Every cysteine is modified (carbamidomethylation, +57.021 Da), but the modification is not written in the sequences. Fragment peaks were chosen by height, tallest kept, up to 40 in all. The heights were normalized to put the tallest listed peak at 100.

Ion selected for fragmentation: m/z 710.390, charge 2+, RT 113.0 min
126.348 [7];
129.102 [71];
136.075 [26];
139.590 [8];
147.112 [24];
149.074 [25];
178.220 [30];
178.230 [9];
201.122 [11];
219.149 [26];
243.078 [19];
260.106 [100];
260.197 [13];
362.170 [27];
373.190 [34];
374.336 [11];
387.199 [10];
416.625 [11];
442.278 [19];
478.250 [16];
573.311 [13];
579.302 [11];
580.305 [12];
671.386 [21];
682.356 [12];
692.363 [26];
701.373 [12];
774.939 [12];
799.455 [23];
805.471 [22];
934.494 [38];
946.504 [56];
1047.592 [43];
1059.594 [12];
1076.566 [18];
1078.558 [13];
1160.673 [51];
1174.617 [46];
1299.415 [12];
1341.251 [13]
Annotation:
478.250: y4
579.302: y5
805.471: y7
1047.592: y9
1160.673: y10
260.106: b2
373.190: b3
243.078: b2-NH3
Putative IDs: {"MQLLEIITTEKT": "near certain"}
Molecular formula: C62H110N14O21S | Theoretical neutral mass: 1418.7691 Da | Matched intensity: 31% | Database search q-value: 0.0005 | Species: Homo sapiens | Measured neutral mass: 1418.765 Da | Termini: one end was not made by the enzyme | Residues the ladder does not order: M1-Q2, L4-E5, T9-T12

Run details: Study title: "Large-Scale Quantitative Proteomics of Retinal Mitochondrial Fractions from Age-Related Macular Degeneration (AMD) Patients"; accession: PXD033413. Source species: Homo sapiens. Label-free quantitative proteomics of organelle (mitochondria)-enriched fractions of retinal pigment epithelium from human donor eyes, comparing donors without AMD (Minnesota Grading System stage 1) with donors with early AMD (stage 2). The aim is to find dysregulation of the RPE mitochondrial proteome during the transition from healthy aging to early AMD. Recorded for this sample: material: retinal pigment epithelium, organelle-enriched fraction; clinical group: early AMD (Minnesota Grading System stage 2). Proteins were proteolysed with trypsin. Spectrometer: Orbitrap Fusion Lumos.